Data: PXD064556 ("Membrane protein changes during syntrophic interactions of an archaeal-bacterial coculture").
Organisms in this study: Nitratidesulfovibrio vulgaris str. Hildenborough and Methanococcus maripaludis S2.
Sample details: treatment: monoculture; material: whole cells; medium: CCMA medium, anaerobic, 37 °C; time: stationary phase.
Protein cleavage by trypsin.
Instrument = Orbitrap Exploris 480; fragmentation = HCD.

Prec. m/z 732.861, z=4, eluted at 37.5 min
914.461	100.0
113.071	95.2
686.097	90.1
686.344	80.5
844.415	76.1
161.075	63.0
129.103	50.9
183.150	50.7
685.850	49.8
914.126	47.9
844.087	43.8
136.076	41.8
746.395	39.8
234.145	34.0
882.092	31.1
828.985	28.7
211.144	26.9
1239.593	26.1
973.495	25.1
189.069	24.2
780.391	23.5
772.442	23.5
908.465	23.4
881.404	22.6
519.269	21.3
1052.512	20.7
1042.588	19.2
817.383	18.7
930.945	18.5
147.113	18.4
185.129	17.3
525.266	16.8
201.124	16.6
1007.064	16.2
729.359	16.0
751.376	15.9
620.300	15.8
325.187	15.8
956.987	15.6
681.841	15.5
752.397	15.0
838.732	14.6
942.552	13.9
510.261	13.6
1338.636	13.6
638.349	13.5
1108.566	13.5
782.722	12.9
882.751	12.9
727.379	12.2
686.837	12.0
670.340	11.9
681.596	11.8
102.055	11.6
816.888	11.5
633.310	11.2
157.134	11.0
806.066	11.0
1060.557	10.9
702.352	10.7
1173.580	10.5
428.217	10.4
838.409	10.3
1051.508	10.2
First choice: GMPLNAELNKVEMYVSDEKDFNAVSK
Match probability: 99%
Could also be: n/a
PTMs: none | Calculated mass: 2927.4045 Da | Explained intensity: 58% | Bonds covered: 13 of 25 | Source protein: Valine--tRNA ligase (valS, Q6LZP0) | Location: 751-776 | Precursor neutral mass: 2927.415 Da | Order not fixed by the main ion series: G1-M2, P3-L4, A6-E7, L8-K10, Y14-V15, S16-D17, E18-K19, D20-V24
Peak assignments:
914.461	100.0 y24^3+ isotope
113.071	95.2 unassigned
686.097	90.1 y24^4+ isotope
686.344	80.5 y24^4+ 2nd isotope
844.415	76.1 y22^3+ isotope
161.075	63.0 a2
129.103	50.9 y1-H2O
183.150	50.7 unassigned
685.850	49.8 y24^4+
914.126	47.9 y24^3+
844.087	43.8 y22^3+
136.076	41.8 imm(Y)
746.395	39.8 unassigned
234.145	34.0 y2
882.092	31.1 unassigned
828.985	28.7 unassigned
211.144	26.9 unassigned
1239.593	26.1 y11
973.495	25.1 unassigned
189.069	24.2 b2
780.391	23.5 y7
772.442	23.5 unassigned
908.465	23.4 unassigned
881.404	22.6 y15^2+
519.269	21.3 y9^2+
1052.512	20.7 unassigned
1042.588	19.2 unassigned
817.383	18.7 y14^2+ isotope
930.945	18.5 y16^2+
147.113	18.4 y1
185.129	17.3 unassigned
525.266	16.8 internal PLNAE
201.124	16.6 unassigned
1007.064	16.2 unassigned
729.359	16.0 unassigned
751.376	15.9 y13^2+
620.300	15.8 y11^2+
325.187	15.8 internal PLN
956.987	15.6 unassigned
681.841	15.5 unassigned
752.397	15.0 unassigned
838.732	14.6 unassigned
942.552	13.9 unassigned
510.261	13.6 y9-H2O^2+
1338.636	13.6 unassigned
638.349	13.5 unassigned
1108.566	13.5 y19^2+
782.722	12.9 unassigned
882.751	12.9 unassigned
727.379	12.2 unassigned
686.837	12.0 unassigned
670.340	11.9 unassigned
681.596	11.8 unassigned
102.055	11.6 imm(E)
816.888	11.5 y14^2+
633.310	11.2 unassigned
157.134	11.0 unassigned
806.066	11.0 y21^3+
1060.557	10.9 unassigned
702.352	10.7 unassigned
1173.580	10.5 unassigned
428.217	10.4 internal LNAE
838.409	10.3 unassigned
1051.508	10.2 unassigned